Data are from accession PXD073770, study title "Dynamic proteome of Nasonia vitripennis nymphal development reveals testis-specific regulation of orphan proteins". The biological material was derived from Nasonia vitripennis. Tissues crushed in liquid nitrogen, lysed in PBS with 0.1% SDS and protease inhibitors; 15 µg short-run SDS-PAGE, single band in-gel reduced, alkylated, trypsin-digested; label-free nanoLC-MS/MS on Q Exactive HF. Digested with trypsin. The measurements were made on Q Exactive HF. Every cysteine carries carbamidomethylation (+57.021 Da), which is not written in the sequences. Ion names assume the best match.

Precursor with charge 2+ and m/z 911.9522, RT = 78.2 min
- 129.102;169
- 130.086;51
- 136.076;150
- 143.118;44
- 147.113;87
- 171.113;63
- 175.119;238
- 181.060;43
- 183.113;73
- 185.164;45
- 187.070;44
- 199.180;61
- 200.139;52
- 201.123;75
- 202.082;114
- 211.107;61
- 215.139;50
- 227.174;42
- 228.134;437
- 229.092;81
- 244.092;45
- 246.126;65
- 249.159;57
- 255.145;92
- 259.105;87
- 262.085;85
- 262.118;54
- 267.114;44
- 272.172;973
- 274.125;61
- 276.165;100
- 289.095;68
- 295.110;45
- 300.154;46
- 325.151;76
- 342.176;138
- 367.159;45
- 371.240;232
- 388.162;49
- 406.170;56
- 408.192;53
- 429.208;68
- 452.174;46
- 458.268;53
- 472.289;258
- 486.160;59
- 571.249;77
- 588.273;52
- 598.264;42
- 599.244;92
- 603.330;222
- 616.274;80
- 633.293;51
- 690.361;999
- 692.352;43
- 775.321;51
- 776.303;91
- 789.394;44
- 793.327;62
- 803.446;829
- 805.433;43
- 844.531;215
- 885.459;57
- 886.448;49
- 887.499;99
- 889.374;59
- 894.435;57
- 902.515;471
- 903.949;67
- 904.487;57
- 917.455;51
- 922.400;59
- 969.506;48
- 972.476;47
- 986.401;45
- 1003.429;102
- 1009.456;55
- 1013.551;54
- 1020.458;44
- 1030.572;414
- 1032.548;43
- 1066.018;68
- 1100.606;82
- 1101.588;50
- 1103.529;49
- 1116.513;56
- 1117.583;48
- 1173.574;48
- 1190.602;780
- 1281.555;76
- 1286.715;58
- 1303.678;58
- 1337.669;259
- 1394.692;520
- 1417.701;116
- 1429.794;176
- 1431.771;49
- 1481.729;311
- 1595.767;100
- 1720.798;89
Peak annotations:
mz,ion
175.119,y1
272.172,y2
371.240,y3
472.289,y4
603.330,y5
690.361,y6
803.446,y7
902.515,y8
1030.572,y9
1190.602,y10
1337.669,y11
1394.692,y12
1481.729,y13
1595.767,y14
228.134,b2
342.176,b3
429.208,b4
633.293,b6
793.327,b7
1020.458,b9
255.145,y2-NH3
1013.551,y9-NH3
1173.574,y10-NH3
211.107,b2-NH3
325.151,b3-NH3
616.274,b6-NH3
775.321,b7-H2O
776.303,b7-NH3
1003.429,b9-NH3
1116.513,b10-NH3
200.139,a2
183.113,internal-IS-H2O
201.123,internal-IS
202.082,internal-NS
229.092,internal-NN
259.105,internal-NSG
289.095,internal-CQ
388.162,internal-CQV
406.170,internal-NSGF
ID: LNNSGFCQVISMTVPR, secure, 99%
Share of listed intensity explained: 69% | Bonds covered: 14 of 15 | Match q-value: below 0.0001 | Protein match: Coronin (100121211, A0A7M7QSN5) | Protein positions: 337-352 | Order taken from the database: L1-N2